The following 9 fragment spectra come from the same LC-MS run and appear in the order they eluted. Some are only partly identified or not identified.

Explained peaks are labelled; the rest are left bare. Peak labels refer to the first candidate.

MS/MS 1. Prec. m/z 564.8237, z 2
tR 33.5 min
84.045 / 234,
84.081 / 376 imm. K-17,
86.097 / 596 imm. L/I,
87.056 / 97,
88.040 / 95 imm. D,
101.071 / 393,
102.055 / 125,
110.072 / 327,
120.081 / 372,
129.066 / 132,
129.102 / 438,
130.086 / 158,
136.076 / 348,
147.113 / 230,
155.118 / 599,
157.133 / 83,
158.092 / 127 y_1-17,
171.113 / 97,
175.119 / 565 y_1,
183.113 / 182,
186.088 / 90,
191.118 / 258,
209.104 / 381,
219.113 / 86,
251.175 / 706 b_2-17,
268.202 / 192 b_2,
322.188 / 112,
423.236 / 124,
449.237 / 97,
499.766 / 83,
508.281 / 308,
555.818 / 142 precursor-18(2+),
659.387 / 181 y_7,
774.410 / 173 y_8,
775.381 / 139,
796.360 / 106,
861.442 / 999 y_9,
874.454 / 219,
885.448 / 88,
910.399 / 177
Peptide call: (+26.02)-LKSDTAAAAVR
Assignment confidence: doubtful

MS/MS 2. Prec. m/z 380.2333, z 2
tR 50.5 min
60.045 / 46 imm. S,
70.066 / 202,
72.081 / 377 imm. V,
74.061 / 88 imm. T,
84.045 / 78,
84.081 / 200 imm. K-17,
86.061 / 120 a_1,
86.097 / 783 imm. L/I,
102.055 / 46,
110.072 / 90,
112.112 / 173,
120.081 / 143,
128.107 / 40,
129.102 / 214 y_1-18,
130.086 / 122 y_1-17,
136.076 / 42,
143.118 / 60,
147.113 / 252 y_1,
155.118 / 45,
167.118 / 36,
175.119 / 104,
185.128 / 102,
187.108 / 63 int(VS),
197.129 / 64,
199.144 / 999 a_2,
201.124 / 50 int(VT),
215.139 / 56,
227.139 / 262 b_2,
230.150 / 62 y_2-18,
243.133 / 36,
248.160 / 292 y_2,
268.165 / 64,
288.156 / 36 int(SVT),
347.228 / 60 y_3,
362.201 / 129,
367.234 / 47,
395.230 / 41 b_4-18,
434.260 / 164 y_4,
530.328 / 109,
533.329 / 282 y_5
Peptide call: (+26.02)-SLVSVTK
Assignment confidence: fairly confident
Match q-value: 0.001

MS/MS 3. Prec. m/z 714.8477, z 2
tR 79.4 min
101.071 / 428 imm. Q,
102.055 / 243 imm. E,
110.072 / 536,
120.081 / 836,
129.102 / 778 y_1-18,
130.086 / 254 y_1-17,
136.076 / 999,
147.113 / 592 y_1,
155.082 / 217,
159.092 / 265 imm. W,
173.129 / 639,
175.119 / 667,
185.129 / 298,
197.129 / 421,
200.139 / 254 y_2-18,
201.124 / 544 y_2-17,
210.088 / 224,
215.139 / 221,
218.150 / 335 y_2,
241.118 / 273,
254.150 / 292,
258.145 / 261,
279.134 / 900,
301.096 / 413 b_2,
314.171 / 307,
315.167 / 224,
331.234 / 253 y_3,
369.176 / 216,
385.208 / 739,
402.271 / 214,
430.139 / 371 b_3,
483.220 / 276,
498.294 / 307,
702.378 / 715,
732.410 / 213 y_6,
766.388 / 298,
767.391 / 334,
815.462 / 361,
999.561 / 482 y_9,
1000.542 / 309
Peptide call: (+26.02)-C(+57.02)NEPAVWSQLAK
Assignment confidence: fairly confident
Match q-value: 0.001 | Protein's organism: Homo sapiens

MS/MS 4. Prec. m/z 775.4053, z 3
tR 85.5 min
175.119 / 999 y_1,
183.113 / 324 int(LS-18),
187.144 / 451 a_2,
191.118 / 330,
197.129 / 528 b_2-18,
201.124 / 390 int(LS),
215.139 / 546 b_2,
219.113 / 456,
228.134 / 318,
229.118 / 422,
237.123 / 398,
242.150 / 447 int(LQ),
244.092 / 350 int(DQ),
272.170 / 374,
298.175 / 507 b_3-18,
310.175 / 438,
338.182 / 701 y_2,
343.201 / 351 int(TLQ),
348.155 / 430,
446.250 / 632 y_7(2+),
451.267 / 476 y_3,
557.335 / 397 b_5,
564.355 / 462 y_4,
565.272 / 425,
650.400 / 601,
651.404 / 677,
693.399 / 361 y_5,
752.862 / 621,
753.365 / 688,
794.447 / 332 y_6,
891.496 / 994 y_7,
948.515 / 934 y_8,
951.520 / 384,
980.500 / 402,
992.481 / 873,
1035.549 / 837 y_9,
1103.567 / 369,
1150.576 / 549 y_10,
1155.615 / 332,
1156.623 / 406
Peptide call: ITTLQLSATDQDSGPTELIYR isolated at M+2
Assignment confidence: confident
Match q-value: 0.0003 | Protein's organism: Homo sapiens

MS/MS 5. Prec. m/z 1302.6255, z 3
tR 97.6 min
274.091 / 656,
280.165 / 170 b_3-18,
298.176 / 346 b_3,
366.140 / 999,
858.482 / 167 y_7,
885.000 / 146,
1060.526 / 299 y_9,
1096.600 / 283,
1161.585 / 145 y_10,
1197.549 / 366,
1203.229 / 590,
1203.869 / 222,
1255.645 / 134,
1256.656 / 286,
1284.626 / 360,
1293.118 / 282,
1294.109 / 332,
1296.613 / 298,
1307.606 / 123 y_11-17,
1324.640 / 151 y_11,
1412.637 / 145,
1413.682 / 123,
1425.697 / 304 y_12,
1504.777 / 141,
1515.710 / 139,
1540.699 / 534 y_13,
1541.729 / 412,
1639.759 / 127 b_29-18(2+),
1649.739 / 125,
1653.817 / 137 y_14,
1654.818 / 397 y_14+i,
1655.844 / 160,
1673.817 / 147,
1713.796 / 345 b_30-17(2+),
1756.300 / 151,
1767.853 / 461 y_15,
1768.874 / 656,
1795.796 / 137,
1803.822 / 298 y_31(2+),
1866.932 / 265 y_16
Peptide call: SPLPPEEEAKDEEEDQTLVNLDTYTSDLHFQVSK isolated at M+2
Assignment confidence: fairly confident
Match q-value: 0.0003 | Protein's organism: Homo sapiens

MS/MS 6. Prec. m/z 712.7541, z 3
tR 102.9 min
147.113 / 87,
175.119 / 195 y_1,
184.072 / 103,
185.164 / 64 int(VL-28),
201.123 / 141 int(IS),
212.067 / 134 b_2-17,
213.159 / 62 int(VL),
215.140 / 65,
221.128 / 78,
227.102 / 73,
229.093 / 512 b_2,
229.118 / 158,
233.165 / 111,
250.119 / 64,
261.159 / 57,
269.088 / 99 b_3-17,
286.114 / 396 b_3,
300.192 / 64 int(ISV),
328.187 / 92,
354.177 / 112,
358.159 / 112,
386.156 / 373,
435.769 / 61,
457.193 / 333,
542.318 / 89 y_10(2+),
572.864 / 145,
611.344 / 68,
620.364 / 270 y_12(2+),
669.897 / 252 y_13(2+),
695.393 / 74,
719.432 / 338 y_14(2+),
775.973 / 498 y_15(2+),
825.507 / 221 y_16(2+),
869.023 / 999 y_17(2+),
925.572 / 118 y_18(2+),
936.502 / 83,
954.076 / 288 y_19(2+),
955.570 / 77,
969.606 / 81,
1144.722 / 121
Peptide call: NNGISVLVVGVGPVLSEGLRR isolated at M+1
Assignment confidence: confident
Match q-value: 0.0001 | Protein's organism: Homo sapiens

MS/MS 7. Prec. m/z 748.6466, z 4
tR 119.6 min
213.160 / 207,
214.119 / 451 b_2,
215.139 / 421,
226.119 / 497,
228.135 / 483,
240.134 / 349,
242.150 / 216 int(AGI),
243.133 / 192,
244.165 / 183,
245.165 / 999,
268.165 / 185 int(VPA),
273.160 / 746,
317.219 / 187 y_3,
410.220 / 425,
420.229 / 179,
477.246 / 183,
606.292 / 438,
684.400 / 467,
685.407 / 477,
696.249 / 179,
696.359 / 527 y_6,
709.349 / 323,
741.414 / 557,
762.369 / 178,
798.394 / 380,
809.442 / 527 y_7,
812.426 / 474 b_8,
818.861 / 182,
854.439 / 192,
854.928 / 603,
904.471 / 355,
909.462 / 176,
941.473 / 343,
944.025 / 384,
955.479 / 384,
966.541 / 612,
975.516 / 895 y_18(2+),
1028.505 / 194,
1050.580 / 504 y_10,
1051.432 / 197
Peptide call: NVGLDIEAEVPAVKDM(+15.99)LEAGILDTYLGK isolated at M+2
Assignment confidence: fairly confident
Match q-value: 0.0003 | Protein's organism: Homo sapiens

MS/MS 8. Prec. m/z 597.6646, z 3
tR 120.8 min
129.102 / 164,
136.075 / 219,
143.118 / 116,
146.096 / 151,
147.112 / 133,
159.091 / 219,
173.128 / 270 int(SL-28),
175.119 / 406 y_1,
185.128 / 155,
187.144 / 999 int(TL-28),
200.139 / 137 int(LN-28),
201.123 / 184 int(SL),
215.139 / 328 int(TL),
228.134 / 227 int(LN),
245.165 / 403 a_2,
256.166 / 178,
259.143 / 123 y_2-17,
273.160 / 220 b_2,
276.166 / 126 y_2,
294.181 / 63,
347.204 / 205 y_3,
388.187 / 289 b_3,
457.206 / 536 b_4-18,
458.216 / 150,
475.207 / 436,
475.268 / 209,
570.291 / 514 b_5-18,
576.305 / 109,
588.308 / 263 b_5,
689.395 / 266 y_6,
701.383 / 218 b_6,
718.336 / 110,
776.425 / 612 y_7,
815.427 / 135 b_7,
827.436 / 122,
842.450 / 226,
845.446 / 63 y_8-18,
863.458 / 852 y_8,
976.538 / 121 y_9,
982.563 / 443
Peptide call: (+26.02)-VFDSLLNLSSTLQATR
Assignment confidence: fairly confident
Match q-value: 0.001 | Protein's organism: Homo sapiens

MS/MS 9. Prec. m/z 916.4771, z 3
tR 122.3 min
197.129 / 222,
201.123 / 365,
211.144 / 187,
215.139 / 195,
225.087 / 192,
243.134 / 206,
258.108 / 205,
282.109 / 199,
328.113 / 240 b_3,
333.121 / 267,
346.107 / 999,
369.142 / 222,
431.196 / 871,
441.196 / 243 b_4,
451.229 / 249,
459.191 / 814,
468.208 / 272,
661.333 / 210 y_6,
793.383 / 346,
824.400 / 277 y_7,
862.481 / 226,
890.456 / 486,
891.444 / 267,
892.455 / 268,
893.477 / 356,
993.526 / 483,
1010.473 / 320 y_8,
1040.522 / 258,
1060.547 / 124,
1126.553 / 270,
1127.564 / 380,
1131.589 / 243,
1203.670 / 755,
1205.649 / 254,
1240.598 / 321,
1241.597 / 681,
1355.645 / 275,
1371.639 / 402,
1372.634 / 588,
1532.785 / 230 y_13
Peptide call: (+26.02)-EGDLLFTVAKDPIVNVWYSVNGER
Assignment confidence: tentative

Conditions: The sample under study is from Homo sapiens. Protease: trypsin. Precursors were fragmented using HCD; instrument: Q Exactive Plus.